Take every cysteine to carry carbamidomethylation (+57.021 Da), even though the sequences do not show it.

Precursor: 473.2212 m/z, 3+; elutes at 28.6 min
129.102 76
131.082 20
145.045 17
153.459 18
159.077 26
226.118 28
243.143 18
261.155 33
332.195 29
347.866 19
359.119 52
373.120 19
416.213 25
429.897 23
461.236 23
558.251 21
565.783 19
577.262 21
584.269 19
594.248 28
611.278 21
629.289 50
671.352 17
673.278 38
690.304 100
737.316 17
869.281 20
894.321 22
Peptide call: ASEVGNAVNDEANK (99%)
PTMs: none
Calculated monoisotopic mass: 1416.6481 Da
Error: -4.5 ppm
Explained intensity: 64%
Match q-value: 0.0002
From protein: Ankyrin-1-like isoform X1 (LOC113497879, A0A7E5VYS0)
Precursor neutral mass: 1416.642 Da
Order not shown by the fragments: A1-S2, V4-N6, N9-D10, N13-K14
Fragment assignments: 129.102 y1-H2O | 131.082 y2²⁺ | 159.077 b2 | 243.143 y2-H2O | 261.155 y2 | 332.195 y3 | 359.119 int(NDE) | 461.236 y4 | 558.251 b6 | 565.783 y11²⁺ | 611.278 b7-H2O | 629.289 b7 | 673.278 y6-NH3 | 690.304 y6

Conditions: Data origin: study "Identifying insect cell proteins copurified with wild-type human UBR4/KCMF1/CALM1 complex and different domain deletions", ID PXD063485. Material from Trichoplusia ni was analysed. Sample details: strain: High Five cells; material: purified recombinant human UBR4/KCMF1/CALM1 complex with copurified insect proteins; extract: HisTrap affinity and size-exclusion purification. The peptides come from proteins digested with trypsin. Fragmentation was carried out by HCD, with Orbitrap Exploris 480 as the instrument.